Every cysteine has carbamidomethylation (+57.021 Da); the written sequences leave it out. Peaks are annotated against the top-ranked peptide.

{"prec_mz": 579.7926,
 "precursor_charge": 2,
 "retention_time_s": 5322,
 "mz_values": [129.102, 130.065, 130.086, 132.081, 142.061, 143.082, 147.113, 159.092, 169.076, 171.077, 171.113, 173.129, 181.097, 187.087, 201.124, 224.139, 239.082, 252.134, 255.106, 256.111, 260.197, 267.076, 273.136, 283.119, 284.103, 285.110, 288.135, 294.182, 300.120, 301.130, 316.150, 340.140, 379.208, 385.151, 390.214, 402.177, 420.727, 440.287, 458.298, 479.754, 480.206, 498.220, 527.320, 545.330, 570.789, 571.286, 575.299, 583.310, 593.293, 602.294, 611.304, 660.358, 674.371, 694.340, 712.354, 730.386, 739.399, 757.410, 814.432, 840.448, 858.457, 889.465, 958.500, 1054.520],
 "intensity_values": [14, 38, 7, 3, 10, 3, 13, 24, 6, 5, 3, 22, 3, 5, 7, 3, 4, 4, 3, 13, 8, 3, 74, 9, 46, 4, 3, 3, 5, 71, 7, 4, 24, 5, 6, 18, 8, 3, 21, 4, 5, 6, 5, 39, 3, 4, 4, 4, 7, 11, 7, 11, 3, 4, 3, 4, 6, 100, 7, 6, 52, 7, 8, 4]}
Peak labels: y1 (147.113); y2 (260.197); y4 (458.298); y5 (545.330); y6 (660.358); y7 (757.410); y7^2 (379.208); y8 (858.457); b2 (301.130); b3 (402.177); y1-18 (129.102); y1-17 (130.086); y4-18 (440.287); y5-18 (527.320); y7-18 (739.399); y8-18 (840.448); y8-18^2 (420.727); b2-18 (283.119); b2-17 (284.103); b3-17 (385.151); a2 (273.136); parent-18^2 (570.789); parent-17^2 (571.286); internal-WT (288.135); internal-PDS (300.120); internal-PDSPT (498.220); internal-PDSPTI (611.304); W immonium (159.092)
ID: NWTPDSPTIK
Chance of being right: 99%
Formula: C52H79N13O17; Calculated monoisotopic mass: 1157.5717 Da; Error: -0.9 ppm; Bonds covered: 7 of 9; Protein: Thioredoxin-dependent peroxide reductase, mitochondrial (PRDX3, P30048); Taxon: Homo sapiens; Residues the ladder does not order: N1-W2, P7-T8

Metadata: The biological source of the sample is Homo sapiens. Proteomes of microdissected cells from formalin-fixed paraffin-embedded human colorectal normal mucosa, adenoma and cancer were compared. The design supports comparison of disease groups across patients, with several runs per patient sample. Sample conditions: material: colorectal tissue, microdissected cells (FFPE); clinical group: adenoma. Fragmentation method: HCD.